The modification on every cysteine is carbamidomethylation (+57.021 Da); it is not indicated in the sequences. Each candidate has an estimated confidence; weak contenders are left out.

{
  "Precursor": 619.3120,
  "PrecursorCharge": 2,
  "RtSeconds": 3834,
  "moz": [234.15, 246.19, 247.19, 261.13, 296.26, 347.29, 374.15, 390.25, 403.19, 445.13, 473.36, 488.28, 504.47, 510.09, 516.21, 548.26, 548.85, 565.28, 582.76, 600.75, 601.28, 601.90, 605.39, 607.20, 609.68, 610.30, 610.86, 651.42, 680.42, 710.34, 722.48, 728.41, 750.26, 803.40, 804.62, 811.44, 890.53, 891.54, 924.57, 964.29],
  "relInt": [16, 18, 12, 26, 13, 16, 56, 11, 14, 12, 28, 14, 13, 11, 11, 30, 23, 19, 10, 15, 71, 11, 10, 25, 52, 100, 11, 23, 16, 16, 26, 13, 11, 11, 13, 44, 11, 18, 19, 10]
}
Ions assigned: 374.15 = y3 +QVK, 488.28 = y4 +N, 651.42 = y5 +Y, 722.48 = y6 +A, 403.19 = b3 +CLE, 516.21 = b4 +I, 750.26 = b6 +AY, 246.19 = y2 or a2, 610.30 = precursor-H2O 2+
Peptide: CLEIAYNQVK
Estimated probability: 99%
Formula: C54H88N14O17S
Precursor error: -6.3 ppm
Matched intensity: 31%
Cleavages seen: 5 of 9
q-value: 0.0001
Protein match: 2-isopropylmalate synthase (AB1Y20_001976, A0AB34J9P6)
Protein positions: 649-658
Taxon: Prymnesium parvum

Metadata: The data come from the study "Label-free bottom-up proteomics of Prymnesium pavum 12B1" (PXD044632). This sample is of Prymnesium parvum origin. Conditions of this sample: strain: 12B1; material: lyophilized cell pellet; extract: tryptic peptides (urea/SDS lysate). Proteins were cut into peptides with trypsin. How were the spectra acquired? On Orbitrap Fusion, using CID. MS2 resolution: low (0.5 m/z tolerance).